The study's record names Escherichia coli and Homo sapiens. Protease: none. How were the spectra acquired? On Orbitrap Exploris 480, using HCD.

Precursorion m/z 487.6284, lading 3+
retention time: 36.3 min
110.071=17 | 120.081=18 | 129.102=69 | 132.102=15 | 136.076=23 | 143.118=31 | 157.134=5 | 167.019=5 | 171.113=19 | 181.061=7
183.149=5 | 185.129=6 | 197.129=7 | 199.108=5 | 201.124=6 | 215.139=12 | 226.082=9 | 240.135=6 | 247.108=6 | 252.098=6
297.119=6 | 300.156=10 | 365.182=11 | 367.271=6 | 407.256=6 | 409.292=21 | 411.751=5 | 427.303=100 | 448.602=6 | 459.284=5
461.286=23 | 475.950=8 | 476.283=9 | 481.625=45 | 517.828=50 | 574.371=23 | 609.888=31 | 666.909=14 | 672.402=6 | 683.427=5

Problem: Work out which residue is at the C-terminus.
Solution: Valine, symbol V.

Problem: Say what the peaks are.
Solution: 411.751 -> y6++; 461.286 -> y7++ +V; 517.828 -> y8++ +I; 574.371 -> y9++ +L; 609.888 -> y10++ +A; 666.909 -> y11++ +N; 672.402 -> b11++; 226.082 -> b2-NH3; 297.119 -> b3-NH3; 481.625 -> parent-H2O+++; 136.076 -> imm Y

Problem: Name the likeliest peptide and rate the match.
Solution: QNALIVRYTRKV (0.99)